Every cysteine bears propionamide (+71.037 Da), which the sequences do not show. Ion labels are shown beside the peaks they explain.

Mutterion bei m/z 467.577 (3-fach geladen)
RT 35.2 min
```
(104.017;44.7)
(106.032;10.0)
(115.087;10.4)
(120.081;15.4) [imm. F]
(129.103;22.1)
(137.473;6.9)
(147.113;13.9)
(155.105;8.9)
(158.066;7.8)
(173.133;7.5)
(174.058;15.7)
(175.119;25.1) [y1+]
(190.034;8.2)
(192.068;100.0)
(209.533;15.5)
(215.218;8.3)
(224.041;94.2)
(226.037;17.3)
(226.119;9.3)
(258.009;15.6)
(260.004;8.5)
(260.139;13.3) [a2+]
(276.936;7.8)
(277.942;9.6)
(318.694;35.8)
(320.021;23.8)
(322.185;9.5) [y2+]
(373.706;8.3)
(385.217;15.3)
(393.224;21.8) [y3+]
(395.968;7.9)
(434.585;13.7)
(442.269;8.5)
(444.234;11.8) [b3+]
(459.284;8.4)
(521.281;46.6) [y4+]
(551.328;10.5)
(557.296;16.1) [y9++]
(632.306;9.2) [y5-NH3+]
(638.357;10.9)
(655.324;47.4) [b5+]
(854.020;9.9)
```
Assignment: TWRPNPQQAFR
How sure: 99%
Formula: C63H93N21O16 | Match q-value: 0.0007 | Protein match: Thyroid transcription factor 1-associated protein 26 (Ccdc59, Q8R2N0) | Organism: Mus musculus | Precursor neutral mass: 1399.709 Da | Order taken from the database: T1-W2, P4-N5, P6-Q7

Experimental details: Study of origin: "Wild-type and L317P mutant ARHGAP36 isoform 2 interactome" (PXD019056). The analysed material came from Mus musculus. Recorded for this sample: strain: NIH-3T3; material: fibroblast cells; treatment: retroviral transduction of ARHGAP36-LAP; time: 24 hours after transduction; medium: DMEM with 10% calf serum; extract: LAP tandem affinity purification (anti-GFP and S-protein beads), on-bead digest. The sample was digested using trypsin.